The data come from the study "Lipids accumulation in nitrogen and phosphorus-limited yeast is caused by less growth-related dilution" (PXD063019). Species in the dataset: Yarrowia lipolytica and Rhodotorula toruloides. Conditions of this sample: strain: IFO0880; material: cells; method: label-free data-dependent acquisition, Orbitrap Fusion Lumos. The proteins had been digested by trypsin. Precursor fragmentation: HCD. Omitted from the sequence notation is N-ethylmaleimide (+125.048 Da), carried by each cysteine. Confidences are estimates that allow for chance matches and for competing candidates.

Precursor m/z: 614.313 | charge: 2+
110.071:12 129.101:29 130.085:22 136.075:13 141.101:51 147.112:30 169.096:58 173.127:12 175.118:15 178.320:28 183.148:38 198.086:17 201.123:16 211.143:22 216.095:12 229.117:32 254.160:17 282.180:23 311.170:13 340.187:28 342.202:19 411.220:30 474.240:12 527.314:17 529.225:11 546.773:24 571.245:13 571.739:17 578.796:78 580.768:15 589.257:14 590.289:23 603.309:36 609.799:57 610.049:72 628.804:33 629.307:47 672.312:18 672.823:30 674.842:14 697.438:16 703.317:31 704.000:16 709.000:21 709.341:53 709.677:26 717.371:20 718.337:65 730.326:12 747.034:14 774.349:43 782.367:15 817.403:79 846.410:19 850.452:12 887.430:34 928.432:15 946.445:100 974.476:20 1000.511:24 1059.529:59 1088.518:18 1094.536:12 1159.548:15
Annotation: 946.445: y10, 817.403: y9, 578.796: y12^2+, 718.337: y8, 1059.529: y11, 169.096: b2, 141.101: a2, 603.309: y7, 147.112: y1, 411.220: b4, 129.101: y1-18, 340.187: int. PIE, 282.180: b3, 130.085: y1-17, 342.202: int. IEV, 928.432: y10-18
Candidates, best first:
* APIEVN(+0.98)GGAAAEK (confidence 99%)
Intensity explained: 40%
Precursor neutral mass: 1226.611 Da
Order taken from the database: G7-E12